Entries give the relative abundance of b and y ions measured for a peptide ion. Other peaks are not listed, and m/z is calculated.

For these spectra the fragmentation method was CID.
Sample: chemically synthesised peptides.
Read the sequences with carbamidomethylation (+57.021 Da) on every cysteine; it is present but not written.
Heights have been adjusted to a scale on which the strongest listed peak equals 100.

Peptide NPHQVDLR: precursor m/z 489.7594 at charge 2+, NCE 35
288.203	21	y2
384.212	100	y6^2
432.738	2	y7^2
630.357	2	y5
691.316	7	b6
767.416	2	y6

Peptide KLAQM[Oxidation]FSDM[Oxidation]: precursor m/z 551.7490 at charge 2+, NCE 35
166.053	17	y1
242.186	13	b2
281.080	41	y2
294.662	6	b5^2
313.223	22	b3
368.112	46	y3
411.713	4	b7^2
441.282	30	b4
469.226	20	b8^2
515.181	59	y4
588.317	44	b5
662.216	50	y5
735.386	100	b6
790.275	35	y6
822.418	74	b7
861.312	24	y7
937.445	91	b8

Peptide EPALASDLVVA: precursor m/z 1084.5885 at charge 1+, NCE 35
482.261	1	b5
684.320	3	b7
797.404	18	b8
896.472	98	b9
955.546	2	y10
995.541	100	b10

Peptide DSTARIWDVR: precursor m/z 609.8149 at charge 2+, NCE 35
175.119	2	y1
274.187	76	y2
552.301	13	y9^2
830.416	9	b7
945.442	100	b8
1044.511	1	b9

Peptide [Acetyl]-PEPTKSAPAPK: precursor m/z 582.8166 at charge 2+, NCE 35
244.166	19	y2
269.113	3	b2
315.203	1	y3
349.713	2	y7^2
400.237	2	y8^2
412.255	8	y4
448.764	100	y9^2
467.214	1	b4
483.293	4	y5
570.325	14	y6
682.341	2	b6
698.420	8	y7
753.378	6	b7
799.467	6	y8
896.520	39	y9
921.468	9	b9
1025.563	5	y10